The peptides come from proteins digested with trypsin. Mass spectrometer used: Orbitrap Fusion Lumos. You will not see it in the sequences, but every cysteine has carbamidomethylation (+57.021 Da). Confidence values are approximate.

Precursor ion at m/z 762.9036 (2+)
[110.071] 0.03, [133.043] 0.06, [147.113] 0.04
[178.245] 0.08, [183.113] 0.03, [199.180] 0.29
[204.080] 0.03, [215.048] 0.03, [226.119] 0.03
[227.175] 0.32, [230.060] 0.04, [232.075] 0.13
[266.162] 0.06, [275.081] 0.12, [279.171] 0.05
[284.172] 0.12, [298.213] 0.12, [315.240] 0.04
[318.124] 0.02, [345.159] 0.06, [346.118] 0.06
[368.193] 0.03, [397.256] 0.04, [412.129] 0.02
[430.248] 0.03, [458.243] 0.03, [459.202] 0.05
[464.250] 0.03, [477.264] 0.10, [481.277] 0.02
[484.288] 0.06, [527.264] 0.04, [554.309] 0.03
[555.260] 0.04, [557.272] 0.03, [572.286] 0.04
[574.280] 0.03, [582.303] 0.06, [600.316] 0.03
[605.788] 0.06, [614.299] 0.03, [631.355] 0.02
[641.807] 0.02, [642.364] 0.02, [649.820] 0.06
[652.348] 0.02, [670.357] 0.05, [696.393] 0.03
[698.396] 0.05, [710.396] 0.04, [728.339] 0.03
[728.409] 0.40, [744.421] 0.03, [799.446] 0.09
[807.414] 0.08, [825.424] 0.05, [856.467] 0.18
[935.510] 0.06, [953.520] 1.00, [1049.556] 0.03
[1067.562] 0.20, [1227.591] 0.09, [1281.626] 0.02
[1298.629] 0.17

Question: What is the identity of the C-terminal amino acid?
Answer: K, lysine.

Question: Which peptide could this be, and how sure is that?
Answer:
1. ILACNPGAPFSLHK (prob. 0.99)

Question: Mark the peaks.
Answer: 147.11 [y1] | 284.17 [y2] | 397.26 [y3] | 484.29 [y4] | 631.36 [y5] | 728.41 [y6] | 799.45 [y7] | 856.47 [y8] | 953.52 [y9] | 477.26 [y9^2+] | 1067.56 [y10] | 1227.59 [y11] | 614.30 [y11^2+] | 1298.63 [y12] | 649.82 [y12^2+] | 227.18 [b2] | 298.21 [b3] | 458.24 [b4] | 572.29 [b5] | 266.16 [y2-H2O] | 710.40 [y6-H2O] | 935.51 [y9-H2O] | 1049.56 [y10-H2O] | 605.79 [y11-NH3^2+] | 555.26 [b5-NH3] | 199.18 [a2] | 430.25 [a4] | 204.08 [internal-AC-CO] | 226.12 [internal-PGA] | 232.08 [internal-AC] | 275.08 [internal-CN] | 345.16 [internal-LAC] | 346.12 [internal-ACN] | 459.20 [internal-LACN] | 557.27 [internal-PGAPFS] | 582.30 [internal-PFSLH] | 110.07 [H immonium] | 133.04 [C(cam) immonium]

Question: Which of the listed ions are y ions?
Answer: y1, y2, y3, y4, y5, y6, y7, y8, y9, y10, y11 and y12.

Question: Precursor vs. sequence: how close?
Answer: A theoretical m/z of 762.9032 puts the error at +0.5 ppm.